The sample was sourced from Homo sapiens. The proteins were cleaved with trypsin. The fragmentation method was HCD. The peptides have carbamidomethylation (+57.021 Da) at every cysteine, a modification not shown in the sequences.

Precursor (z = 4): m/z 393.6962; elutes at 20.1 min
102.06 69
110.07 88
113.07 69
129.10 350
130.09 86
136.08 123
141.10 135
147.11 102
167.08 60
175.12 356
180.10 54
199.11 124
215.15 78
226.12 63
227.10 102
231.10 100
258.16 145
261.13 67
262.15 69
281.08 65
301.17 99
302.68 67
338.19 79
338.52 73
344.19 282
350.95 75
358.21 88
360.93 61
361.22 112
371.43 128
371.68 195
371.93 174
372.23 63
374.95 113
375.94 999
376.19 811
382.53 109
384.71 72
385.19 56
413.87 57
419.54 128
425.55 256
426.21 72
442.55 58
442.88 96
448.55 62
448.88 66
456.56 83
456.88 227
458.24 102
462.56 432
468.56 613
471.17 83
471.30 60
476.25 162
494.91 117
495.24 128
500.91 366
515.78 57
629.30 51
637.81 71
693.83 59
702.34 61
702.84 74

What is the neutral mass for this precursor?
1570.756 Da = 4 × (m/z − 1.00728).

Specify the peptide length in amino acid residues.
Its length is 12 residues.

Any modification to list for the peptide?
The answer is no.

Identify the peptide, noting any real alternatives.
APEEDEEERRRR (99%)

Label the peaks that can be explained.
imm E (102.06), a2 (141.10), y1 (175.12), y4^3 (215.15), y5^3 (258.16), y6^3 (301.17), y7^3 (344.19), y11^4 (375.94), y11^4+i (376.19), y8^3 (382.53), y9^3 (425.55), y10^3 (468.56), int PEED (471.17), y11^3 (500.91), y7^2 (515.78), y9-NH3^2 (629.30), y9^2 (637.81), y10-NH3^2 (693.83), y10^2 (702.34), y10^2+i (702.84)